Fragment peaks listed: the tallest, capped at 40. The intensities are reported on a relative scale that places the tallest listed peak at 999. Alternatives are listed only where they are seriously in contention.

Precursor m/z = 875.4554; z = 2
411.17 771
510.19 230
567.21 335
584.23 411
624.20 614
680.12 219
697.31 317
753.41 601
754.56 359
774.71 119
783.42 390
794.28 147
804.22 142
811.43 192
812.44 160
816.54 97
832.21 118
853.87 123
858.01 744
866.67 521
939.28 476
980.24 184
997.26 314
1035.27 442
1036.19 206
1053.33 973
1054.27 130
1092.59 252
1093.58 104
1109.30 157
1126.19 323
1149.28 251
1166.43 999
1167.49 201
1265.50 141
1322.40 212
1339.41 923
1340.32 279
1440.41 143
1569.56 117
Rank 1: AIWNVINWENVTER(+6) (0.99)
Formula: C73[13C]6H118N22O23
Matched intensity: 73%
Protein's organism: Mus musculus
Measured neutral mass: 1748.896 Da
Residues the ladder does not order: A1-I2, W3-N4, T12-E13
Assigned peaks: 411.17 [y(3)]; 510.19 [y(4)]; 567.21 [b(5)-NH3]; 584.23 [b(5)]; 624.20 [y(5)]; 680.12 [b(6)-NH3]; 697.31 [b(6)]; 753.41 [y(6)]; 754.56 [y(6)+i]; 783.42 [y(12)(2+)]; 794.28 [b(7)-NH3]; 811.43 [b(7)]; 866.67 [precursor-H2O(2+)]; 939.28 [y(7)]; 997.26 [b(8)]; 1053.33 [y(8)]; 1054.27 [y(8)+i]; 1109.30 [b(9)-NH3]; 1166.43 [y(9)]; 1167.49 [y(9)+i]; 1265.50 [y(10)]; 1339.41 [b(11)]; 1340.32 [b(11)+i]; 1569.56 [b(13)]

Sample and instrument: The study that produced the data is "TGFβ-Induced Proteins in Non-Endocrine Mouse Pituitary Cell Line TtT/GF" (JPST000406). Sample organism: Mus musculus. The sample: strain: TtT/GF; material: cultured cells; silac mix: vehicle (light) and SB431542 TGFβ receptor I inhibitor (heavy); fraction: fraction 4. The proteins had been digested by trypsin. Instrument = LTQ Orbitrap. MS2 resolution: low (0.5 m/z tolerance).